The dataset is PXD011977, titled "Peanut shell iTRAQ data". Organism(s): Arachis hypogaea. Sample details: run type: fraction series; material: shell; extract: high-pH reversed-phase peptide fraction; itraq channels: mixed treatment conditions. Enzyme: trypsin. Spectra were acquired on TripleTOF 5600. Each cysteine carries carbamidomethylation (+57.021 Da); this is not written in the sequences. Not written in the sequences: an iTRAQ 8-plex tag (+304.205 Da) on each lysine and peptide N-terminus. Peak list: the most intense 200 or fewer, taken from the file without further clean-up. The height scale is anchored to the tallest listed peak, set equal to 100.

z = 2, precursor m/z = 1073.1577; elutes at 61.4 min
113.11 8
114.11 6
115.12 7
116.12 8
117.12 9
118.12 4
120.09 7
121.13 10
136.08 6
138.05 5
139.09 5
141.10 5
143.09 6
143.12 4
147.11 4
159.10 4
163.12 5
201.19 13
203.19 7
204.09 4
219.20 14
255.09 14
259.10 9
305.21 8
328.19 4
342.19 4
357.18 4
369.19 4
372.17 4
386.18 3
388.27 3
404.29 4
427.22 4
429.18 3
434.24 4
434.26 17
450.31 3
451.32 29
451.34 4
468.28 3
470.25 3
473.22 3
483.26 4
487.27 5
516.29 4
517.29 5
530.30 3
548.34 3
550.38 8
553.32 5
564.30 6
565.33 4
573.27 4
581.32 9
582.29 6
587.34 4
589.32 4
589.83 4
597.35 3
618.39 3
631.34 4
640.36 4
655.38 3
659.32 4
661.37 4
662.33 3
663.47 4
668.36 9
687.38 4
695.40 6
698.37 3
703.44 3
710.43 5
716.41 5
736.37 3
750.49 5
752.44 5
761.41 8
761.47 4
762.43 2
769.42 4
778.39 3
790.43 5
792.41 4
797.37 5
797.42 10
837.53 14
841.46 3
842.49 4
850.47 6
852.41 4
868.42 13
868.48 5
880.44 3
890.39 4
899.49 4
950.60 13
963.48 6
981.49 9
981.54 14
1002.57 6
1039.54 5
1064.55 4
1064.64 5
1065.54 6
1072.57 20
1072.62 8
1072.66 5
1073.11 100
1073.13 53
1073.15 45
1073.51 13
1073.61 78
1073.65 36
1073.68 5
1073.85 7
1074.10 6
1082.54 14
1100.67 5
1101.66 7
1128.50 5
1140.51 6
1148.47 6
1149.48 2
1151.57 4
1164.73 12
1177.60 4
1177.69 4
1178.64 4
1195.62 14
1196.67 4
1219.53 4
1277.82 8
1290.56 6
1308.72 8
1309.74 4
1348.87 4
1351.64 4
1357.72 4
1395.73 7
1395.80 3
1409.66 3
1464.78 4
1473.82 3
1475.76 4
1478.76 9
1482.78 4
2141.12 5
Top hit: EFSEALTLLSSLVK
Match confidence: confident, 99%
Theoretical neutral mass: 2144.2554 Da | Bond coverage: 13 of 13 | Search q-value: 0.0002 | Order taken from the database: none
Peaks accounted for: 1073.13 precursor 2+, 451.32 y1, 434.26 b1, 1195.62 b8, 837.53 y5, 1082.54 b7, 868.42 b5, 950.60 y6, 1164.73 y8, 668.36 b3, 117.12 reporter, 581.32 b2, 981.49 b6, 305.21 cleaved tag, 1277.82 y9, 1308.72 b9, 113.11 reporter, 550.38 y2, 116.12 reporter, 115.12 reporter, 114.11 reporter, 750.49 y4, 1064.64 precursor-NH3 2+, 553.32 a2, 118.12 reporter, 1064.55 b7-H2O, 663.47 y3, 1348.87 y10, 1464.78 b11-H2O, 640.36 a3, 1482.78 b11